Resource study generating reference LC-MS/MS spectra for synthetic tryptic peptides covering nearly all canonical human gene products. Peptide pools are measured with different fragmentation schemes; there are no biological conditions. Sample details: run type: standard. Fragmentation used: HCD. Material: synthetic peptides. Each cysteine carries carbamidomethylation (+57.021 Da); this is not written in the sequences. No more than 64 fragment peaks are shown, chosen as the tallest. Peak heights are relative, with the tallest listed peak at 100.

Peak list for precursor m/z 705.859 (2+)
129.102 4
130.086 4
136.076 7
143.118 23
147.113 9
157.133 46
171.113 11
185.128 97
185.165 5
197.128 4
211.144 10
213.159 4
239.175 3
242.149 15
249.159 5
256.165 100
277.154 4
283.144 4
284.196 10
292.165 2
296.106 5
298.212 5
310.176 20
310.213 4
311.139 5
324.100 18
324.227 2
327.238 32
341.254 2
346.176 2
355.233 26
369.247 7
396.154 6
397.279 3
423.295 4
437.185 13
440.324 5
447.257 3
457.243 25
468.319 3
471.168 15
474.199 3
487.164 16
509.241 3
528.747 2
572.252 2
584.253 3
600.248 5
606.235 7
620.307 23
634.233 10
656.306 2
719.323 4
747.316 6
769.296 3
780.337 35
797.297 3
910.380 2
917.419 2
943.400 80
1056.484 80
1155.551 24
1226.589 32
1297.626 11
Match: LAAVLYCYFYK, 99%
Modifications: only the fixed ones; Matched intensity: 90%; Bonds covered: 10 of 10; Neutral mass: 1409.703 Da; Order not shown by the fragments: none
Ion assignments: y1-H2O = 129.102, y1-NH3 = 130.086, Y immonium = 136.076, internal-AV-CO = 143.118, y1 = 147.113, a2 = 157.133, internal-AV = 171.113, b2 = 185.128, internal-VL-CO = 185.165, internal-VL = 213.159, internal-AAV = 242.149, internal-LY-CO = 249.159, b3 = 256.165, internal-LY = 277.154, internal-YF-CO = 283.144, internal-AVL = 284.196, y2-H2O = 292.165, internal-YC-CO = 296.106, y2 = 310.176, internal-YF = 311.139, internal-YC = 324.100, a4 = 327.238, b4 = 355.233, internal-LYC = 437.185, a5 = 440.324, internal-AVLY = 447.257, y3 = 457.243, b5 = 468.319, internal-CYF = 471.168, internal-YFY = 474.199, internal-YCY = 487.164, y7(2+) = 528.747, internal-LYCY = 600.248, y4 = 620.307, internal-YCYF = 634.233, y5 = 780.337, y6 = 943.400, y7 = 1056.484, y8 = 1155.551, y9 = 1226.589, y10 = 1297.626